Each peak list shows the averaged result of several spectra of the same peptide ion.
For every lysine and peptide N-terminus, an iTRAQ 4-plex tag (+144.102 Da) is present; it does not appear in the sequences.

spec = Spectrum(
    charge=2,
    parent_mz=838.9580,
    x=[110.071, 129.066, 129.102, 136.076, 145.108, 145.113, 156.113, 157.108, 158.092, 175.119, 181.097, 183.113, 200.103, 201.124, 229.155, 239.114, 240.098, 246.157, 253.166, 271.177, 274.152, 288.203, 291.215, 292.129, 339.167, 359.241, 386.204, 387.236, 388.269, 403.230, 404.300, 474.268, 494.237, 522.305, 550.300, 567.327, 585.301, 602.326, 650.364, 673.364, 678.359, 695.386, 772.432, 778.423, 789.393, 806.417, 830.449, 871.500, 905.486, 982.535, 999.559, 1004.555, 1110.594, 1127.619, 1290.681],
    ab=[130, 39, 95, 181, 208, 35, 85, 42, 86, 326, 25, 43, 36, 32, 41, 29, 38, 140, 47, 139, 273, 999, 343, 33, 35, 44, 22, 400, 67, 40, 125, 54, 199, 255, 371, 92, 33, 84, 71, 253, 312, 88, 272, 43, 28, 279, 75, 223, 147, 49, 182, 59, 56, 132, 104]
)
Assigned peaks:
136.076  Y immonium
145.108  whole tag
157.108  y1-H2O
158.092  y1-NH3
175.119  y1
200.103  int AQ
246.157  a1
271.177  y2-NH3
274.152  b1
288.203  y2
292.129  int YQ
359.241  a2
386.204  y3-NH3
387.236  b2
403.230  y3
474.268  y4
522.305  a3
550.300  b3
585.301  y5-NH3
602.326  y5
650.364  a4
673.364  y6
678.359  b4
772.432  y7
778.423  a5
789.393  b5-NH3
806.417  b5
830.449  p-NH3(2+)
871.500  y8
905.486  b6
982.535  y9-NH3
999.559  y9
1004.555  b7
1110.594  y10-NH3
1127.619  y10
1290.681  y11
Peptide: ELYQQVVAQADLR
Probability: 0.99
Modifications: only the fixed ones | Chemical formula: C71[13C]3H121N20[15N]O23 | Theoretical neutral mass: 1675.9015 Da | Backbone bonds with an ion: 12 of 12 | Order not fixed by the main ion series: none

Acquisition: The material is from Plasmodium falciparum. Fragmentation | HCD.